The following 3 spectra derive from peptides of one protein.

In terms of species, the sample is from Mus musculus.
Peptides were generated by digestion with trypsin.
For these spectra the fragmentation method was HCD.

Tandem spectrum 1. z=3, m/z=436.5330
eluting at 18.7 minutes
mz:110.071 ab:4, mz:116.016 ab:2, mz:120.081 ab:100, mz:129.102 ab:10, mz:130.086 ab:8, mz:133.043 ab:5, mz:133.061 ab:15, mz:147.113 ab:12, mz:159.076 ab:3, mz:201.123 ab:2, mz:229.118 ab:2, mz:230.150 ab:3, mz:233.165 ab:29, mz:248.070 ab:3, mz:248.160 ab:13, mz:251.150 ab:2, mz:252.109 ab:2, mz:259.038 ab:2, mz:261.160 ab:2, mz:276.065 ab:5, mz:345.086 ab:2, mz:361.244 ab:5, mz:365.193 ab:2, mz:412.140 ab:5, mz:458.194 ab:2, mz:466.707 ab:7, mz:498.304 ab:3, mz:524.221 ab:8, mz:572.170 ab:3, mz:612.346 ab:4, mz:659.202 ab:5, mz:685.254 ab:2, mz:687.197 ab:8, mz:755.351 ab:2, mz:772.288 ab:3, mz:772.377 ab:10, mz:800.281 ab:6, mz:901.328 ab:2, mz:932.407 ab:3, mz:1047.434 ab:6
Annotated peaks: 147.113: y1+; 248.160: y2+; 361.244: y3+; 498.304: y4+; 612.346: y5+; 772.377: y6+; 932.407: y7+; 466.707: y7++; 1047.434: y8+; 524.221: y8++; 261.160: b2+; 129.102: y1-H2O+; 130.086: y1-NH3+; 230.150: y2-H2O+; 755.351: y6-NH3+; 458.194: y7-NH3++; 233.165: a2+; 201.123: int ID-CO; 229.118: int ID; 248.070: int DC[Carbamidomethyl]-CO; 251.150: int HI; 252.109: int NH; 276.065: int DC[Carbamidomethyl]; 365.193: int NHI; 412.140: int C[Carbamidomethyl]NH; 572.170: int C[Carbamidomethyl]C[Carbamidomethyl]NH; 110.071: imm. H; 120.081: imm. F; 133.043: imm. C(cam)
Peptide: FIDC[Carbamidomethyl]C[Carbamidomethyl]NHITK (prob. 99%)

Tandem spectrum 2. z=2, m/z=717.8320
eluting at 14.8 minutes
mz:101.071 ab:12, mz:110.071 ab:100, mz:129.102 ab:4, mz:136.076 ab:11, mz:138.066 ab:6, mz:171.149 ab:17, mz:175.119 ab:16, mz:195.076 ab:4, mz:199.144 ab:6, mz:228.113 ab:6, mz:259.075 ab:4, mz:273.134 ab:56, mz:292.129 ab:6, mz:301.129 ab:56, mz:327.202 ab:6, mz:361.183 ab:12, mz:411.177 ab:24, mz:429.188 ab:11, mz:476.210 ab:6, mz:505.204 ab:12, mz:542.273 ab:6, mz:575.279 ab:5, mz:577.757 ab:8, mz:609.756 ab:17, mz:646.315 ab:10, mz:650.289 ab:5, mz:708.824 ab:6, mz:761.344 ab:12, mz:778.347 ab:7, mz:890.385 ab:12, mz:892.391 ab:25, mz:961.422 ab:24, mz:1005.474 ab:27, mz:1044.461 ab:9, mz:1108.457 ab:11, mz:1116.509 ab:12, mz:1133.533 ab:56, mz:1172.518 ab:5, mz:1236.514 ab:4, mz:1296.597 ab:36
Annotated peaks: 175.119: y1+; 361.183: y3+; 476.210: y4+; 575.279: y5+; 646.315: y6+; 761.344: y7+; 890.385: y8+; 961.422: y9+; 1108.457: y10+; 1236.514: y11+; 199.144: b2+; 327.202: b3+; 1044.461: y10-CH4SO+; 1172.518: y11-CH4SO+; 609.756: y11-H2O++; 171.149: a2+; 708.824: p-H2O++; 101.071: imm. Q
Peptide: VVQM[Oxidation]AEDAVDGER (prob. 99%)

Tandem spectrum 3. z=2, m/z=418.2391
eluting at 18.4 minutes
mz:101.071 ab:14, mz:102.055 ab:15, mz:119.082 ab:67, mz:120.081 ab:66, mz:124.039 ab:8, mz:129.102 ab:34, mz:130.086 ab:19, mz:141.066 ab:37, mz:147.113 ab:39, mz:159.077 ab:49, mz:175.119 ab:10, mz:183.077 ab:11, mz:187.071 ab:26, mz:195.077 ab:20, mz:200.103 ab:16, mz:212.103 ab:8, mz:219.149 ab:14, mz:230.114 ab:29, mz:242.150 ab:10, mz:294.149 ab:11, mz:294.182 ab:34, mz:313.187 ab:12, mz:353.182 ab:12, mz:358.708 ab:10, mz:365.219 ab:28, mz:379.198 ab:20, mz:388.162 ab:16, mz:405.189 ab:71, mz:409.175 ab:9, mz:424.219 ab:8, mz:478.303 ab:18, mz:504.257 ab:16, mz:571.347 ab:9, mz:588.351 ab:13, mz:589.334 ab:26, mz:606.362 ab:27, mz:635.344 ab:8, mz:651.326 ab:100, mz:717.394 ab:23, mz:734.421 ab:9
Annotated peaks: 147.113: y1+; 294.182: y2+; 365.219: y3+; 478.303: y4+; 606.362: y5+; 734.421: y6+; 230.114: b2+; 129.102: y1-H2O+; 130.086: y1-NH3+; 589.334: y5-NH3+; 717.394: y6-NH3+; 212.103: b2-H2O+; 313.187: int QLA; 101.071: imm. Q; 120.081: imm. F
Peptide: TQQLAFK (prob. 99%)

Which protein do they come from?
Complement C3 (C3, P01027).